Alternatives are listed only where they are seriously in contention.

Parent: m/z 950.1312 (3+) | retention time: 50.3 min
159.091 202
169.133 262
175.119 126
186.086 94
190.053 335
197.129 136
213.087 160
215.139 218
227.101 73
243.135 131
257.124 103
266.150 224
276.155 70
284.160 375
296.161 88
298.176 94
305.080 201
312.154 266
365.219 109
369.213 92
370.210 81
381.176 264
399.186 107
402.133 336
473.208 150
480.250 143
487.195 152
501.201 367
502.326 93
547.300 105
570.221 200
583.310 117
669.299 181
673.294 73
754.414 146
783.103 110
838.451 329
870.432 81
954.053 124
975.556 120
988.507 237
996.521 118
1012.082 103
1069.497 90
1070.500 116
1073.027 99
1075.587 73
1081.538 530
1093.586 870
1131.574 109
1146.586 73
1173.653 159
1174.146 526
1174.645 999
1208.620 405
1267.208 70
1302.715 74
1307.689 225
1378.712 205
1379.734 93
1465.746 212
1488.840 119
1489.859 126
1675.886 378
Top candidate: (ac)-M(ox)DPVSVWGNEPLSAVDPEIHDLIEK
Conf.: 99%
Chemical formula: C126H194N30O43S
Calculated monoisotopic mass: 2847.3637 Da
Mass error: +2.8 ppm
Share of listed intensity explained: 67%
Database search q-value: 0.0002
Stretches of unproven order: S5-V6, G8-E10, P11-L12, E18-I19, H20-D21, E24-K25
Peak annotations:
159.091 202 immonium W
169.133 262 internal-PV-CO
175.119 126 ?
186.086 94 ?
190.053 335 b1
197.129 136 internal-PV
213.087 160 internal-DP
215.139 218 internal-EI-CO
227.101 73 internal-EP
243.135 131 internal-EI
257.124 103 ?
266.150 224 internal-PVS-H2O
276.155 70 y2
284.160 375 internal-PVS
296.161 88 ?
298.176 94 internal-PLS
305.080 201 b2
312.154 266 internal-DPV
365.219 109 ?
369.213 92 internal-PLSA
370.210 81 ?
381.176 264 ?
399.186 107 internal-DPVS
402.133 336 b3
473.208 150 a4
480.250 143 ?
487.195 152 internal-WGNE
501.201 367 b4
502.326 93 y4
547.300 105 y9²⁺
570.221 200 b5-H2O
583.310 117 internal-PLSAVD
669.299 181 b6-H2O
673.294 73 ?
754.414 146 y6
783.103 110 ?
838.451 329 y15²⁺
870.432 81 ?
954.053 124 ?
975.556 120 ?
988.507 237 y18²⁺
996.521 118 y8
1012.082 103 ?
1069.497 90 ?
1070.500 116 ?
1073.027 99 y19-NH3²⁺
1075.587 73 y9-H2O
1081.538 530 y19²⁺
1093.586 870 y9
1131.574 109 ?
1146.586 73 ?
1173.653 159 ?
1174.146 526 ?
1174.645 999 ?
1208.620 405 y10
1267.208 70 ?
1302.715 74 ?
1307.689 225 y11
1378.712 205 y12
1379.734 93 ?
1465.746 212 y13
1488.840 119 ?
1489.859 126 ?
1675.886 378 y15

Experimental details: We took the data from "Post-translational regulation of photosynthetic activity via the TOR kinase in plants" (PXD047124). Sampled organism(s): Nicotiana benthamiana. Sample details: material: leaf; treatment: biotin labelling; time: 30 min; extract: streptavidin enrichment of biotinylated proteins. Digested with trypsin. Tandem mass spectra were obtained on Q Exactive by means of HCD fragmentation.